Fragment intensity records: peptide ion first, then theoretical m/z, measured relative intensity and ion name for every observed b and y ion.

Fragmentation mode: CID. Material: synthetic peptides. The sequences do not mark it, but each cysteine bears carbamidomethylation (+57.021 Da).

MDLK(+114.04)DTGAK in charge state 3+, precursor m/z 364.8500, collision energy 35
147.113	3	y1
188.613	2	y4^2
218.150	1	y2
246.127	2	y5^2
247.075	16	b2
275.171	13	y3
301.652	23	b4^2
359.165	10	b5^2
360.159	2	b3
376.219	17	y4
409.689	5	b6^2
423.738	51	y7^2
438.200	3	b7^2
473.719	8	b8^2
481.251	100	y8^2
491.246	28	y5
602.297	1	b4
733.384	3	y6

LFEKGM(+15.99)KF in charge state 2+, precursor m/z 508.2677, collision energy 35
166.086	11	y1
261.160	54	b2
294.181	14	y2
378.191	16	y6^2
390.202	14	b3
425.728	35	b7^2
441.217	5	y3
451.726	81	y7^2
498.238	46	y4
626.333	38	y5
722.354	22	b6
755.376	100	y6
850.449	19	b7
902.444	14	y7

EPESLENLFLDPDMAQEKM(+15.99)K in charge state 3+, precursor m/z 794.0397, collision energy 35
422.243	1	y3
441.215	2	y7^2
547.254	18	y9^2
604.768	14	y10^2
661.310	19	y11^2
734.844	47	y12^2
750.381	2	y6
848.408	38	y14^2
881.422	3	y7
912.929	100	y15^2
969.471	18	y16^2
996.449	2	y8
1012.987	19	y17^2
1077.508	7	y18^2
1093.502	5	y9
1117.503	3	b19^2

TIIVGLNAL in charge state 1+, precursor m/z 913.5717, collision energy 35
328.223	2	b3
427.292	5	b4
430.266	2	y4
484.313	6	b5
487.287	8	y5
586.356	31	y6
597.397	15	b6
699.440	19	y7
711.440	19	b7
782.477	100	b8
812.524	4	y8

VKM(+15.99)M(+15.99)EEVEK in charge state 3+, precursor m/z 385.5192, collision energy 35
147.113	7	y1
228.171	5	b2
261.624	3	b4^2
276.155	3	y2
317.158	2	y5^2
326.146	10	b5^2
375.206	25	b3
390.667	2	b6^2
440.201	9	b7^2
464.194	41	y7^2
504.266	15	y4
522.241	5	b4
528.241	100	y8^2
633.309	5	y5
651.284	1	b5
780.344	3	y6
879.395	1	b7

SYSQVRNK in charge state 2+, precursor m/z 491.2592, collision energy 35
147.113	5	y1
251.103	27	b2
261.156	8	y2
322.696	3	y5^2
338.135	8	b3
361.185	5	b6^2
366.212	100	y6^2
417.257	35	y3
418.206	16	b7^2
447.743	38	y7^2
466.193	16	b4
516.325	35	y4
565.262	11	b5
644.384	30	y5
721.363	16	b6
731.416	89	y6
835.406	19	b7

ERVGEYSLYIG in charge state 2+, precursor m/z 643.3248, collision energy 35
189.123	2	y2
352.187	3	y3
467.735	2	b8^2
549.267	45	b9^2
552.303	2	y5
571.283	3	b5
605.809	100	b10^2
715.366	1	y6
734.347	3	b6
821.379	1	b7
934.463	15	b8
1097.526	33	b9

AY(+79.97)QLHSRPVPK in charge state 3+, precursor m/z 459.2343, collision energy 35
147.113	4	y1
244.166	16	y2
298.698	3	y5^2
315.074	26	b2
342.214	23	y6^2
343.234	1	y3
347.141	4	b5^2
390.657	1	b6^2
410.743	45	y7^2
440.287	12	y4
443.133	20	b3
467.285	11	y8^2
468.708	11	b7^2
517.234	4	b8^2
531.314	58	y9^2
556.217	6	b4
566.769	100	b9^2
596.388	2	y5
615.295	24	b10^2
652.829	36	y10^2
683.420	6	y6
693.276	10	b5
820.479	3	y7
936.409	3	b7
1061.621	2	y9

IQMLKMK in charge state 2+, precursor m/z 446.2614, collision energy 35
147.113	2	y1
242.150	33	b2
260.170	2	y4^2
278.153	5	y2
373.190	8	b3
389.719	13	y6^2
406.248	5	y3
486.274	3	b4
519.332	15	y4
614.369	1	b5
650.373	100	y5
745.410	6	b6
778.431	12	y6

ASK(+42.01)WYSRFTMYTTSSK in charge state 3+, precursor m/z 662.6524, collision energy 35
234.145	1	y2
321.177	3	y3
329.182	9	b3
343.671	2	y6^2
409.192	2	y7^2
422.225	6	y4
459.715	2	y8^2
461.233	13	b7^2
515.261	10	b4
523.272	22	y5
533.250	2	y9^2
534.767	13	b8^2
585.291	45	b9^2
611.300	8	y10^2
650.811	50	b10^2
654.816	20	y11^2
678.325	4	b5
686.336	50	y6
732.342	6	b11^2
736.348	54	y12^2
765.357	1	b6
782.866	5	b12^2
817.376	51	y7
829.388	100	y13^2
833.390	4	b13^2
876.906	1	b14^2
914.440	25	y14^2
918.424	21	y8
920.422	2	b15^2
921.458	4	b7
957.956	3	y15^2
1065.492	25	y9
1068.526	7	b8
1169.574	5	b9
1300.614	3	b10

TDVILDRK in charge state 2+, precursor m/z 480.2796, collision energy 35
147.113	1	y1
217.082	18	b2
303.214	51	y2
316.150	42	b3
322.708	4	y5^2
372.242	100	y6^2
418.241	25	y3
429.234	25	b4
531.325	84	y4
542.318	5	b5
644.409	69	y5
657.345	18	b6
743.477	22	y6
813.446	8	b7
858.504	1	y7

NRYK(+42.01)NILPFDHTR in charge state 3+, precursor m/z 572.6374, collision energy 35
175.119	2	y1
271.151	1	b2
359.685	8	b5^2
386.690	34	y6^2
413.226	3	y3
416.227	26	b6^2
443.233	5	y7^2
472.769	18	b7^2
521.296	1	b8^2
528.253	5	y4
604.320	3	b4
675.321	5	y5
718.363	16	b5
720.873	1	b11^2
771.397	2	b12^2
772.374	100	y6
831.447	31	b6
885.458	5	y7
944.531	18	b7
998.542	1	y8